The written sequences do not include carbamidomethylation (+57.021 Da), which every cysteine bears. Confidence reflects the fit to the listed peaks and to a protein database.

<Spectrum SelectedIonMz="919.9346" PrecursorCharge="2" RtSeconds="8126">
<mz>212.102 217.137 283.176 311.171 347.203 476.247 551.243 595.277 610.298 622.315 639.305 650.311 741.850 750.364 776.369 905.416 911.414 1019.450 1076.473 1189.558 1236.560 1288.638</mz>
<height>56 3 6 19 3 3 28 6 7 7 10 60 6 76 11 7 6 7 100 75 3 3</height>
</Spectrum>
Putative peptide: (-17.03)-QLDPNVIGNEHYETAR - firm
Modified residues: cyclisation to pyroglutamate on the N-terminus; Molecular formula: C79H119N23O28; Bonds covered: 10 of 15; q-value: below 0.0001; Protein: ATP synthase subunit beta (atpD, Q88BX4); Protein positions: 342-357; Species: Pseudomonas putida; Residues whose order the peaks leave open: Q1-D3, P4-N5, T14-R16
Annotated peaks: 347.203 [y3 +TAR], 476.247 [y4 +E], 639.305 [y5 +Y], 776.369 [y6 +H], 905.416 [y7 +E], 1019.450 [y8 +N], 1076.473 [y9 +G], 1189.558 [y10 +I], 595.277 [y10(2+)], 1288.638 [y11 +V], 750.364 [y13(2+) +PN], 551.243 [b5], 650.311 [b6 +V], 741.850 [y13-NH3(2+)], 622.315 [a6], 911.414 [precursor-NH3(2+)], 212.102 [int PN], 311.171 [int PNV]

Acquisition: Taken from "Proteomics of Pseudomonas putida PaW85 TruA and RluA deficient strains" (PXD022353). organism=Pseudomonas putida KT2440. Experimental condition: strain: PaW85 (KT2440 isogenic); material: whole cells; genotype: rluA deletion; medium: M9 glucose + casamino acids; time: mid-log phase. Protein cleavage by trypsin. These spectra were measured on LTQ Orbitrap XL.